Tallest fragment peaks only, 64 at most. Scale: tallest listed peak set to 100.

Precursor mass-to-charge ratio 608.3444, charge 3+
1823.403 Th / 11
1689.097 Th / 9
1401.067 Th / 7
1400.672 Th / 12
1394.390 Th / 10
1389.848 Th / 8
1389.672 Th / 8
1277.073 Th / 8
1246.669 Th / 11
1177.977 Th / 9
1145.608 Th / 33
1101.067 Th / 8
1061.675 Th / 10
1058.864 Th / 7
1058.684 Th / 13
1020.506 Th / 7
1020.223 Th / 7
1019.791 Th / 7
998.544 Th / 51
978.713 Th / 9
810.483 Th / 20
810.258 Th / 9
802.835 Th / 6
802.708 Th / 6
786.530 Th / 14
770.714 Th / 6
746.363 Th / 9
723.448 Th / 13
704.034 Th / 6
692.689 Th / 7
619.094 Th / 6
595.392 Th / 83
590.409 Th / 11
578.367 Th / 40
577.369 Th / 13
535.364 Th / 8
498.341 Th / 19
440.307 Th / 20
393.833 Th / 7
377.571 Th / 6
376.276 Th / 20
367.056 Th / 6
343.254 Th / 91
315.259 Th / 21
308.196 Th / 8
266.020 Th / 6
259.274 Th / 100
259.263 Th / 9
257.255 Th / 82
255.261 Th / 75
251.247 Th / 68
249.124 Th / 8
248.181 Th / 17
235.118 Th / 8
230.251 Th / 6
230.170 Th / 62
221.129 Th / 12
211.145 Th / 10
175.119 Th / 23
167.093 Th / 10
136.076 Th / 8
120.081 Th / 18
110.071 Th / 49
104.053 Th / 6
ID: (tmt)-IPHTFGMSQPPLIR [99%]
Modifications: a TMT 6/10/11-plex tag on the N-terminus
Chemical formula: C81[13C]4H136N21[15N]O20S
Theoretical neutral mass: 1822.0126 Da
Share of listed intensity explained: 49%
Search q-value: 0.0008
Taxon: Mytilus galloprovincialis
Observed mass: 1822.011 Da
Order not shown by the fragments: G6-M7, P11-I13
Fragment matches:
175.119: y1
498.341: y4
595.392: y5
723.448: y6
810.483: y7
998.544: y9
1145.608: y10
1246.669: y11
343.254: b1
440.307: b2
577.369: b3
578.367: y5-NH3
315.259: a1
211.145: internal PL
221.129: internal TF-CO
235.118: internal PH
249.124: internal TF
308.196: internal PPL
104.053: imm(M)
110.071: imm(H)
120.081: imm(F)
230.170: intact tag

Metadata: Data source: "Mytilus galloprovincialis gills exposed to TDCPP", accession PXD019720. Sample source (organism): Mytilus galloprovincialis. Recorded for this sample: run type: fraction series; material: gills; mixed conditions: control, solvent control (acetone) and TDCPP 10 µg/L at 7 and 28 days; extract: high pH reversed-phase peptide fraction; fraction: fraction 8. The digesting enzyme was trypsin. The spectra were recorded on LTQ Orbitrap Elite.